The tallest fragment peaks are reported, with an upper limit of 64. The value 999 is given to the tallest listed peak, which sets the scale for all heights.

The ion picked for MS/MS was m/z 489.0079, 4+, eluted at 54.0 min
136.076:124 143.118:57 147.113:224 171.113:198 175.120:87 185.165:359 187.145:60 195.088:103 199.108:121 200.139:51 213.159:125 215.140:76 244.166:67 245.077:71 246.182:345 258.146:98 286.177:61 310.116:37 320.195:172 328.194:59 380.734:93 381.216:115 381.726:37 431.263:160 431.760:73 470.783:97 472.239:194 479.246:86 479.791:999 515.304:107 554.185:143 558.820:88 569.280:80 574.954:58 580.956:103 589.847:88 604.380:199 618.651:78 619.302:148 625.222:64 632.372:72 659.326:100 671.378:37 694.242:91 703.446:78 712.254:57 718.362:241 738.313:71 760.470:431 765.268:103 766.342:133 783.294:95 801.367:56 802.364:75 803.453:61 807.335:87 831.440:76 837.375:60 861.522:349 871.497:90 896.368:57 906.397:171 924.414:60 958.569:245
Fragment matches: 143.12: IG-28 internal; 147.11: y1; 171.11: IG internal; 185.17: a2; 195.09: GH internal; 199.11: PT internal; 213.16: b2; 245.08: DE internal; 258.15: TGV internal; 310.12: GHD internal; 320.20: y9^3+; 380.73: y7^2+; 431.26: y8^2+; 470.78: y9-18^2+; 479.79: y9^2+; 515.30: y10^2+; 558.82: y11^2+; 569.28: b17^3+; 580.96: y17^3+; 604.38: y5; 618.65: y18^3+; 703.45: y6; 760.47: y7; 766.34: b7; 837.38: b8; 861.52: y8; 906.40: b9-18; 924.41: b9; 958.57: y9
Sequence: VIGHDEDASAPTGVVRTTK (prob. 0.99)
Calculated mass: 1951.9963 Da; Error: +3.2 ppm; Share of listed intensity explained: 61%; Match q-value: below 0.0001; Order not shown by the fragments: G3-D7, V15-T17

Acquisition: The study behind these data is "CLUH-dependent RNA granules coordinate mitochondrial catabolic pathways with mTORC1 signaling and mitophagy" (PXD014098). Taxonomy: Mus musculus. The study asks how the mRNA-binding protein CLUH organises mitochondrial metabolism in liver cells in response to nutrients. Label-free proteomics compared primary hepatocytes from liver-specific Cluh knockout mice and wild-type littermates, under basal glucose-rich medium and after 2 h of HBSS starvation. Experimental condition: material: primary hepatocytes; genotype: liver-specific Cluh knockout. Protein digestion was performed with trypsin. Note that the data were acquired on Q Exactive with HCD fragmentation.